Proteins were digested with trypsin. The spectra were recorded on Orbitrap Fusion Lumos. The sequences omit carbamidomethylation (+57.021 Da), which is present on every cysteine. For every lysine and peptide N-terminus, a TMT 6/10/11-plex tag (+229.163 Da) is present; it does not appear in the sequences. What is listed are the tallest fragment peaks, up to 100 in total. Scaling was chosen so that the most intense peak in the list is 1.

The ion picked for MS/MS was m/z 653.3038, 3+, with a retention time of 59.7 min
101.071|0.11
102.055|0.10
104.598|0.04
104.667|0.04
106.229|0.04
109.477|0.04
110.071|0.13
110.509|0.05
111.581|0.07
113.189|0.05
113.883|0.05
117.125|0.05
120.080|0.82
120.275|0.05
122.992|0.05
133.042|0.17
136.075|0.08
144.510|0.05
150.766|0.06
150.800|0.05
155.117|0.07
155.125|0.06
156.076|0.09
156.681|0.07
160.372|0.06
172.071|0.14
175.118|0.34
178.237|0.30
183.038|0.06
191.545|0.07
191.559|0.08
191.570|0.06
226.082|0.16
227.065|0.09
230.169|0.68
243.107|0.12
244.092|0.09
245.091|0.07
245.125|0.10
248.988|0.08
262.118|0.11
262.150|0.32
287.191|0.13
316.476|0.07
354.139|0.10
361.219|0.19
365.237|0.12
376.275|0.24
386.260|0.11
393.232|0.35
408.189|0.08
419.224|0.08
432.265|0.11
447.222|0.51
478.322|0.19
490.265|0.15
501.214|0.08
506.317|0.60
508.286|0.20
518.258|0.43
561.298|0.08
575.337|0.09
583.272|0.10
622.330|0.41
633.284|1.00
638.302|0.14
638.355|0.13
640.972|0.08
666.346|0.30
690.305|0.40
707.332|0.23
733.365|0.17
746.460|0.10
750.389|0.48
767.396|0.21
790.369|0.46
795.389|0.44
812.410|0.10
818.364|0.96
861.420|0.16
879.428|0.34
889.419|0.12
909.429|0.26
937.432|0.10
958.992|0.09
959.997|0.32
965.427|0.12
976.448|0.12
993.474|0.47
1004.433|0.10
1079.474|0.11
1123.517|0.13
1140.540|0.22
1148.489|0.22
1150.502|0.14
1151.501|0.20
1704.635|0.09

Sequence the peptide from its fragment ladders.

A precursor at m/z 653.3038 with charge 3+ means a neutral mass of 1956.890 Da.

y-ion ladder, read starting at the C-terminus, from H2O plus a proton (19.018):
y1 175.118: +156.100 = R
y2 262.150: +87.032 = S
y3 361.219: +99.069 = V
y4 508.286: +147.067 = F
y5 622.330: +114.044 = N
y6 750.389: +128.059 = Q
y7 879.428: +129.039 = E
y8 993.474: +114.046 = N
y9 1140.540: +147.066 = F
The last y ion falls 817.36 short of MH+, which corresponds to a gap (residues unknown)

Reading the b ions from the N-terminus, with a proton (1.007) as the start:
b1 287.191: +286.184 = G with the terminal +229.16
b2 447.222: +160.031 = C(+57.02)
b3 518.258: +71.036 = A
b4 633.284: +115.026 = D
b5 690.305: +57.021 = G
b6 818.364: +128.059 = Q
b7 965.427: +147.063 = F
b8 1079.474: +114.047 = N

Matched to GCADGQFNEQNFVSR, 1956.895 Da calc.

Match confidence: 0.99
Explained peaks: y1 175.118, y2 262.150, y3 361.219, y4 508.286, y5 622.330, y6 750.389, y7 879.428, y8 993.474, y9 1140.540, b1 287.191, b2 447.222, b3 518.258, b4 633.284, b5 690.305, b6 818.364, b7 965.427, b8 1079.474, y2-NH3 245.125, y6-NH3 733.365, y7-H2O 861.420, y8-NH3 976.448, y9-NH3 1123.517, a2 419.224, a3 490.265, a6 790.369, a7 937.432, internal NE-H2O 226.082, internal QN 243.107, internal NE 244.092, internal FN 262.118, Q immonium 101.071, E immonium 102.055, F immonium 120.080, C(cam) immonium 133.042, cleaved tag 230.169